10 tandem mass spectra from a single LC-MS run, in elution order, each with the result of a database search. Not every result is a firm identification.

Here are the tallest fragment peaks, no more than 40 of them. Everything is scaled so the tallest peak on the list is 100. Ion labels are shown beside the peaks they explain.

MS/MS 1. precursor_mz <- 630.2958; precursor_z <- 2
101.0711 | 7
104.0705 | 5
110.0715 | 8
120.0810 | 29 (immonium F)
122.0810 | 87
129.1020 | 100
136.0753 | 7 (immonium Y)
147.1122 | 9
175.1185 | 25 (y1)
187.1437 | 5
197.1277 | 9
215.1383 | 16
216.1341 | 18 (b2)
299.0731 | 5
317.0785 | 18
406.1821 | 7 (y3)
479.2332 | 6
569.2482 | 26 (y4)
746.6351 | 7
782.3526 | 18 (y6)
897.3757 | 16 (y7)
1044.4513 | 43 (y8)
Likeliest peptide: SKFDNVYGC[Propionamide]R, probability 65% / anything else, probability 35%

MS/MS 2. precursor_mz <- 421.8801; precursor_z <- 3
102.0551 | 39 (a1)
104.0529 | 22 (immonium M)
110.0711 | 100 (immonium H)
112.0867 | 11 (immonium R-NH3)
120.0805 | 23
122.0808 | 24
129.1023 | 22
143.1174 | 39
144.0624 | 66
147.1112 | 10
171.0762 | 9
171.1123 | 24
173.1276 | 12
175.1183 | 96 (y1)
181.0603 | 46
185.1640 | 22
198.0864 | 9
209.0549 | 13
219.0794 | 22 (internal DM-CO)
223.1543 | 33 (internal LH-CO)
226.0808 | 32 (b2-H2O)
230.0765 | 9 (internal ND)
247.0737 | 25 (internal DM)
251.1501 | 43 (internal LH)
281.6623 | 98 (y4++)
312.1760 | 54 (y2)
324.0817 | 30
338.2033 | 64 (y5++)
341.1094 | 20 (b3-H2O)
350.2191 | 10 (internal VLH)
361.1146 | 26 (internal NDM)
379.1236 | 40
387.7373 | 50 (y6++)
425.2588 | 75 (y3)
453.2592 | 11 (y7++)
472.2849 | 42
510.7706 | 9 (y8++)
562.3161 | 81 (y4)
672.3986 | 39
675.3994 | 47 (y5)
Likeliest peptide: ENDMVLHLHR, probability 75% / anything else, probability 25%

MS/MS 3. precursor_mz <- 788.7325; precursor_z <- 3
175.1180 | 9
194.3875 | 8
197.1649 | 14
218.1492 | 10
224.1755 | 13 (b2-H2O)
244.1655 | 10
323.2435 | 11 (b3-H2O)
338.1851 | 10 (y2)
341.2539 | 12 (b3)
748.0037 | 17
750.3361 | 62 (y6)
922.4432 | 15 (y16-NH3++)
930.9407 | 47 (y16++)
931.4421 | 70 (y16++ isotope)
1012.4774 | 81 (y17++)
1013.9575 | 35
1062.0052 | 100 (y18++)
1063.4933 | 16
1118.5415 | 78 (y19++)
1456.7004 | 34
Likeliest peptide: KLVYTIEAYAPSQKPEGERY with a sodium ion in place of a proton (+21.982 Da); the site is not settled, probability 40% / anything else, probability 60%

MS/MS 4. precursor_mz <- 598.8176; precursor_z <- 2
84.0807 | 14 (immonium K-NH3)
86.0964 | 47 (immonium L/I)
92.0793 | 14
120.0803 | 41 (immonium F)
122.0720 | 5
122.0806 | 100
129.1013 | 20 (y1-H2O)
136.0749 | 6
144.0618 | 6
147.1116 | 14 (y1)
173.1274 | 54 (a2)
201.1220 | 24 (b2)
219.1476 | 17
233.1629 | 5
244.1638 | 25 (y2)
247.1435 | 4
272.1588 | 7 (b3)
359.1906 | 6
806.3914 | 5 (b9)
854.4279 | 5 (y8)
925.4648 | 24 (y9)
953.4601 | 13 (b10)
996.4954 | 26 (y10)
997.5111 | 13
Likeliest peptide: SIAAGVVEGFPK with a sodium ion in place of a proton (+21.982 Da) (unlocalised), probability 90%

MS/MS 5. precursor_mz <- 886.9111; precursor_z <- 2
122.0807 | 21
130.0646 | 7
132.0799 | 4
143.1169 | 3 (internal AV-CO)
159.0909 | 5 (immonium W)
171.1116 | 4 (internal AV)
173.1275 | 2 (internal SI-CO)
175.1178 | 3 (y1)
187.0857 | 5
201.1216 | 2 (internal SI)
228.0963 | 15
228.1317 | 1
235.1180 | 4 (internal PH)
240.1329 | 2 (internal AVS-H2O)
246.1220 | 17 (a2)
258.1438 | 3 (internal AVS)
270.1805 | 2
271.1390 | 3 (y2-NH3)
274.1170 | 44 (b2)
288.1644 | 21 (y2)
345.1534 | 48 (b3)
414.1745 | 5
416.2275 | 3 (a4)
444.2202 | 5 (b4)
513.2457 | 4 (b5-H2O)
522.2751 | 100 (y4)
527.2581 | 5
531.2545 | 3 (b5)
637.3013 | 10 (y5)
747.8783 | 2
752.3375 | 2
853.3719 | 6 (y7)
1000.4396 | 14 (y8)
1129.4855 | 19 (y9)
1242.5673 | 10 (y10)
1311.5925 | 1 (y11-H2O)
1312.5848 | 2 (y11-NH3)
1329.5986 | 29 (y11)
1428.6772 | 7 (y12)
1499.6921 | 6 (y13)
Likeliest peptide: SWAVSIEFTDDPHP[Oxidation]R, probability 75% / anything else, probability 25%

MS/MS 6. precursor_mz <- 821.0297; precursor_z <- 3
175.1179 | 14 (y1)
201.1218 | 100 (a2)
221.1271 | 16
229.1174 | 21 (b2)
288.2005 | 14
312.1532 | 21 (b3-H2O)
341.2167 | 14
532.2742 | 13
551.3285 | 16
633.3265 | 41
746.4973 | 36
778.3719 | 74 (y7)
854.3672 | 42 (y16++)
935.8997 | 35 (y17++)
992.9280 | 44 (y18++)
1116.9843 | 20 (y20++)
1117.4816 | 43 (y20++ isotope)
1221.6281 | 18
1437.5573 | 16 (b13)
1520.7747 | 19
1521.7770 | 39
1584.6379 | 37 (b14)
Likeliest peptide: DITFNYASTDTADFVETATSNR plus a sodium ion in place of a proton (+21.982 Da), site not determined, probability 40% / anything else, probability 60%

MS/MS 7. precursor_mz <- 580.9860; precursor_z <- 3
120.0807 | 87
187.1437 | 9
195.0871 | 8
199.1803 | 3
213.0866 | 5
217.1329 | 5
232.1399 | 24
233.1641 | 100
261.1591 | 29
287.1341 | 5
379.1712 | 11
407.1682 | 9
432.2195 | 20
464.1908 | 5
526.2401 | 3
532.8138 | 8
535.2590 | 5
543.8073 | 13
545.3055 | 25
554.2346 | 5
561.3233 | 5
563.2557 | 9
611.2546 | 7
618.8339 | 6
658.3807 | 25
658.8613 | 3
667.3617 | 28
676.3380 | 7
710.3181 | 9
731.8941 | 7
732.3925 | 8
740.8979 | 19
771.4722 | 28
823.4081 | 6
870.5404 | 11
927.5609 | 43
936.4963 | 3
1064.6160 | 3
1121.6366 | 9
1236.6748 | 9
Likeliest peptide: unassigned

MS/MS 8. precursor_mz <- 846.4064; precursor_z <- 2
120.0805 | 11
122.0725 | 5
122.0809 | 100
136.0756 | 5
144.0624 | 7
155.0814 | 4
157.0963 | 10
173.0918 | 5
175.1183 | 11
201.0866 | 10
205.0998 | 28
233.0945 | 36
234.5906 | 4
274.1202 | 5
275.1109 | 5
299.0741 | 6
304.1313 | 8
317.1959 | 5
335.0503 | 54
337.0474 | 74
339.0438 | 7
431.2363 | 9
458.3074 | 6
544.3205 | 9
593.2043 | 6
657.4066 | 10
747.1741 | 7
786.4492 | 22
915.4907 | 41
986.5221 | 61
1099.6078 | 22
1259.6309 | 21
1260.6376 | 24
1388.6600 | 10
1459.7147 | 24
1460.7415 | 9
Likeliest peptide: not identified

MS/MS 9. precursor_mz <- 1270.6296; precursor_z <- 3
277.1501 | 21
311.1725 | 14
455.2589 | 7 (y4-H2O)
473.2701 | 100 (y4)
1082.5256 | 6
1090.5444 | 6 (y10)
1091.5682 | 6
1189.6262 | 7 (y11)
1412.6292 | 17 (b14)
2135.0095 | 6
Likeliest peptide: GGDTPADQDQKVEAPIVTEEDIAQIVSSWTGVP[Oxidation]VNK, probability 30% / anything else, probability 70%

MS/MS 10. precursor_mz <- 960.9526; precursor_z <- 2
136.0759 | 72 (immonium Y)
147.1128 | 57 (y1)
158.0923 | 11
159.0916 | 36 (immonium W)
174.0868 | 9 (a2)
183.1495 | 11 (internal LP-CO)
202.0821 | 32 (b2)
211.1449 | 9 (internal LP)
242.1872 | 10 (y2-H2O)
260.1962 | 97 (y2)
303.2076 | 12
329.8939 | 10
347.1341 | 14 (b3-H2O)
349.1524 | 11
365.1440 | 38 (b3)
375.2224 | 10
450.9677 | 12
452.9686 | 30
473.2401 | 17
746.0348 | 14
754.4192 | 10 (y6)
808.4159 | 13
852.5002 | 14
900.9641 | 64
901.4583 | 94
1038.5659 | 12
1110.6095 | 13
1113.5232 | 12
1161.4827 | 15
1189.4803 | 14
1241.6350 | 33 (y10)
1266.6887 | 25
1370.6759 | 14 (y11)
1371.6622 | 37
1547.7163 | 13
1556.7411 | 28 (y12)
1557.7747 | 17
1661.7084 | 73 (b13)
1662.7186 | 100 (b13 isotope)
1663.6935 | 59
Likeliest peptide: NSYWEMWGLPLFDIK + a sodium ion in place of a proton (+21.982 Da) (site open), probability 90%

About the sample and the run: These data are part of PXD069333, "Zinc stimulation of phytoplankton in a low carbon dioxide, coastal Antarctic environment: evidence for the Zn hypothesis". Recorded for this sample: organism: marine phytoplankton community (marine metagenome); material: seawater particulate biomass on GFF filter; setting: coastal Antarctic surface ocean, shipboard incubation; treatment: iron + zinc. Peptides were generated by digestion with trypsin. The data come from Orbitrap Fusion.